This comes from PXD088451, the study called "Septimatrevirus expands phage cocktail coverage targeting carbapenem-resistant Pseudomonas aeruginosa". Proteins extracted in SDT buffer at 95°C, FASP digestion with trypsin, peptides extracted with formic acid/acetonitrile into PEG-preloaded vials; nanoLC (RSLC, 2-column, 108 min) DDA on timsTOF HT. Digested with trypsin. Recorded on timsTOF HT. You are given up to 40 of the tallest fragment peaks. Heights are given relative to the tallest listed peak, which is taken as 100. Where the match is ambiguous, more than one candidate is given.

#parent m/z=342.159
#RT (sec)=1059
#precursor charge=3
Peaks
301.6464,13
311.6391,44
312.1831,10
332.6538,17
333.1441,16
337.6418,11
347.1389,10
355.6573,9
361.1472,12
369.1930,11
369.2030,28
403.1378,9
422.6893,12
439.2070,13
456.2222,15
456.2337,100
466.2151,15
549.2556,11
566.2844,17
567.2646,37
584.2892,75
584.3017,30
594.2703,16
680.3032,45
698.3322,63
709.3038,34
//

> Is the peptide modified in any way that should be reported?
The answer is no.

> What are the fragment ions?
312.1831 (y2), 369.2030 (y3), 422.6893 (y7-NH3++), 439.2070 (y4-NH3), 456.2337 (y4), 566.2844 (y5-H2O), 567.2646 (y5-NH3), 584.2892 (y5), 698.3322 (y6)

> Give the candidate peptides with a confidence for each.
* YYNQSGHR	secure